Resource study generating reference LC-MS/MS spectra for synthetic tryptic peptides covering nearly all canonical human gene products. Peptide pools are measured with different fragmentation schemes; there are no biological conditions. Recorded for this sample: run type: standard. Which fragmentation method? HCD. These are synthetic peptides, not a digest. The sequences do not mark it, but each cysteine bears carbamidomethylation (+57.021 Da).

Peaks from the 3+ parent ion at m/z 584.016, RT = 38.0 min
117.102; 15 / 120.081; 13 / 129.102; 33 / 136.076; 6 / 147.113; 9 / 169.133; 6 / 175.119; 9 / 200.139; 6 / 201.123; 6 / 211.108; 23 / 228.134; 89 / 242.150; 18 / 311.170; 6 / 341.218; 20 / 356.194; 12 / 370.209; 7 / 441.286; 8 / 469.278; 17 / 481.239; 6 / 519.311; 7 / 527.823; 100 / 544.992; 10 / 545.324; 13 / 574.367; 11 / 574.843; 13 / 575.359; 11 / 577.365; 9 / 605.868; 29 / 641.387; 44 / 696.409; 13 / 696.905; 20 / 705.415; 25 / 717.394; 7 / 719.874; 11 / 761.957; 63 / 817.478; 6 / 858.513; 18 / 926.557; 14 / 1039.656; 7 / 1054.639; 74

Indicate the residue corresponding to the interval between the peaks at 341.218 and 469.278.
The step is 128.060; glutamine (Q) has residue mass 128.059 and matches it.

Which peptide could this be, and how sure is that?
VQLQAGVPVGNLSLAKR (confident)

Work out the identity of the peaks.
y10++ at 527.823, b2 at 228.134, y10 at 1054.639, y15++ at 761.957, y13++ at 641.387, y12++ at 605.868, y14++ at 705.415, b2-NH3 at 211.108, y14-NH3++ at 696.905, b3 at 341.218, y8 at 858.513, QL internal at 242.150, b4 at 469.278, b7 at 696.409, QAGV internal at 356.194, y5 at 574.367, y1 at 175.119, y10-NH3++ at 519.311, QLQ internal at 370.209, y16-NH3++ at 817.478, LS internal at 201.123, a2 at 200.139